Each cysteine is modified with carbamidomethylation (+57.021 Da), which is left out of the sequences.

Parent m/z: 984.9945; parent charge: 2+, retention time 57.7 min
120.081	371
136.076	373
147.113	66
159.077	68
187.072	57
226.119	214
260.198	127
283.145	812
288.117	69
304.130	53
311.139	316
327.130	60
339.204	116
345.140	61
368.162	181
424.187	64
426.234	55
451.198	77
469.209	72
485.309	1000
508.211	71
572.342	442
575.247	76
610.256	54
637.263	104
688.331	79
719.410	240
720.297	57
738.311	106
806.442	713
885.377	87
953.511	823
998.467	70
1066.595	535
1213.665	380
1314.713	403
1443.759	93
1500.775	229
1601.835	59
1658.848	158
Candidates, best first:
  FYGTGETFLFSFSPQLK, 0.99
Formula: C96H133N19O26; Cleavages seen: 14 of 16
Identified fragments:
120.081 F immonium
136.076 Y immonium
147.113 y1
159.077 internal GT
187.072 internal GE
226.119 internal PQ
260.198 y2
283.145 a2
288.117 internal TGE
311.139 b2
339.204 internal PQL
345.140 internal GTGE
368.162 b3
426.234 internal SPQL
451.198 b4-H2O
469.209 b4
485.309 y4
572.342 y5
637.263 b6-H2O
719.410 y6
738.311 b7-H2O
806.442 y7
885.377 b8-H2O
953.511 y8
998.467 b9-H2O
1066.595 y9
1213.665 y10
1314.713 y11
1443.759 y12
1500.775 y13
1601.835 y14
1658.848 y15

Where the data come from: Organism: Homo sapiens. The fragmentation method was HCD.